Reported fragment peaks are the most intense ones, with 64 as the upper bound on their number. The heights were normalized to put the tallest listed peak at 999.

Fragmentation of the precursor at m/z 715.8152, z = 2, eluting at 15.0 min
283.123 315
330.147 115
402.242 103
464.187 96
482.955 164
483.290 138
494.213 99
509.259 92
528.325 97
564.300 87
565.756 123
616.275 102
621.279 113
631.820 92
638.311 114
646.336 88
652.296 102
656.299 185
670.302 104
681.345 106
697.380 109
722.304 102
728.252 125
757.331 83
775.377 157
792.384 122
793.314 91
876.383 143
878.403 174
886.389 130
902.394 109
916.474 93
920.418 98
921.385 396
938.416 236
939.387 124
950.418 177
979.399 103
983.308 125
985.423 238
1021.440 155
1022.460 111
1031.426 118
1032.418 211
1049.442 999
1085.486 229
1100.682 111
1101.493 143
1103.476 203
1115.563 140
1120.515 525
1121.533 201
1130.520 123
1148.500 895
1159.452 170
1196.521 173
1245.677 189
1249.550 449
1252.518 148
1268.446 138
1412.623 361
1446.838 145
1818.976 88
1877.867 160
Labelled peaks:
  283.123 y2
  330.147 b5
  464.187 YYH internal
  565.756 b11-H2O++
  616.275 b12-H2O++
  621.279 y5-NH3
  638.311 y5
  757.331 y6-H2O
  775.377 y6
  793.314 b8
  920.418 y7-H2O
  921.385 b9
  938.416 y7
  1021.440 a10
  1022.460 a10 isotope
  1031.426 b10-H2O
  1032.418 b10-NH3
  1049.442 b10
  1101.493 y8
  1120.515 a11
  1121.533 a11 isotope
  1130.520 b11-H2O
  1148.500 b11
  1249.550 b12
Best match: AGGGSYYHQQVTY
Match confidence: 99%
PTMs: none; Theoretical neutral mass: 1429.6262 Da; Share of listed intensity explained: 52%; Source protein: Forkhead box protein F1 (FOXF1, Q12946); Taxon: Homo sapiens

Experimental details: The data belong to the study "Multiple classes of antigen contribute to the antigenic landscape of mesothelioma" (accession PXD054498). The analysed material came from Homo sapiens. Recorded for this sample: material: pleural effusion cells; clinical group: epithelioid malignant pleural mesothelioma; extract: HLA class I peptides (W6/32 immunoprecipitation). No protease was used to prepare these peptides. Spectra from Bruker Daltonics timsTOF series.